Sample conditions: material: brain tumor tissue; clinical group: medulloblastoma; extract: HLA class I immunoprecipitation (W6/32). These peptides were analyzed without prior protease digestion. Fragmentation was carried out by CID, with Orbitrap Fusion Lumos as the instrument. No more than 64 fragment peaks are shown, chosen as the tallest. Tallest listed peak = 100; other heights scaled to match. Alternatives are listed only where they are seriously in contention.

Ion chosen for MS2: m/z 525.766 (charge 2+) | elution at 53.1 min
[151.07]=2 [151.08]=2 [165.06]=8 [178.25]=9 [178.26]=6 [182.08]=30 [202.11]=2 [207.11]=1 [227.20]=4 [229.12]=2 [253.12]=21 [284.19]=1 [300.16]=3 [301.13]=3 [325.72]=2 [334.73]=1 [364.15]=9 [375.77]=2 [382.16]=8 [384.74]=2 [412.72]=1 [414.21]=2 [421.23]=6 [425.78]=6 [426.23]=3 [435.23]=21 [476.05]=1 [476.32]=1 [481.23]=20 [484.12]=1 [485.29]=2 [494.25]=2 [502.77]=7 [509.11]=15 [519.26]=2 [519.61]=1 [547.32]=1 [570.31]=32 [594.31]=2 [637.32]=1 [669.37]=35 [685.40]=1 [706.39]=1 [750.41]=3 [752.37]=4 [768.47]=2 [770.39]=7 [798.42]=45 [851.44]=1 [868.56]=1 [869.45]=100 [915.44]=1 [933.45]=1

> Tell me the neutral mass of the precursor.
M = (m/z − 1.00728) × 2 = 1049.517 Da.

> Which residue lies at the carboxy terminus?
Tyrosine (Y)

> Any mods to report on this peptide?
Nope.

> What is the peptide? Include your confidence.
YHLGVVEAY
Posterior probability: 99%

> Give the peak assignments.
y1 182.08; VE internal 229.12; y2 253.12; VEA internal 300.16; b2 301.13; y3-H2O 364.15; y3 382.16; b3 414.21; b8-H2O++ 426.23; b8++ 435.23; y4 481.23; b5 570.31; y6 637.32; b6 669.37; y7 750.41; b7 798.42; b8-H2O 851.44; b8 869.45

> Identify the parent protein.
ATP-dependent RNA helicase A (DHX9, Q08211), residues 251 to 259.

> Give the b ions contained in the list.
b2, b3, b5, b6, b7 and b8.